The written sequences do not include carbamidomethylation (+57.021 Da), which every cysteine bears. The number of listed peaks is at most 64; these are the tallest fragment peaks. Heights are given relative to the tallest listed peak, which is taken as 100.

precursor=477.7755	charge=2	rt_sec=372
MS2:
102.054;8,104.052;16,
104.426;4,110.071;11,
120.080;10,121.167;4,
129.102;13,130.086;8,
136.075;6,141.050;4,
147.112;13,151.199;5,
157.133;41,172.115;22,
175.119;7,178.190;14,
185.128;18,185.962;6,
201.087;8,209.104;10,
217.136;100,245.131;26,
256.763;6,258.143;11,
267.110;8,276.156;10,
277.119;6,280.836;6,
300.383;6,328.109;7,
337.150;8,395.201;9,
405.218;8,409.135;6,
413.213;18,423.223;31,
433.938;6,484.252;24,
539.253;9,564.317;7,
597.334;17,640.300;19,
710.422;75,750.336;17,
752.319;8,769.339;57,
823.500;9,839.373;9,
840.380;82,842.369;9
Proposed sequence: MILLAHEK (confident, 99%)
Error: -0.4 ppm
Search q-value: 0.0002
Neutral mass: 953.536 Da
Peak annotations: [(102.054, "imm E"), (104.052, "imm M"), (110.071, "imm H"), (129.102, "y1-H2O+"), (130.086, "y1-NH3+"), (147.112, "y1+"), (157.133, "int. LA-CO"), (185.128, "int. LA"), (209.104, "int. AH"), (217.136, "a2+"), (245.131, "b2+"), (258.143, "y2-H2O+"), (267.110, "int. HE"), (276.156, "y2+"), (395.201, "y3-H2O+"), (413.213, "y3+"), (484.252, "y4+"), (597.334, "y5+"), (710.422, "y6+"), (823.500, "y7+")]

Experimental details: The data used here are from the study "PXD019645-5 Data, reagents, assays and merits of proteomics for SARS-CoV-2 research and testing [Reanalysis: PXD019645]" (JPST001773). Peptides were generated by digestion with trypsin. Mass spectrometer: Orbitrap Fusion Lumos.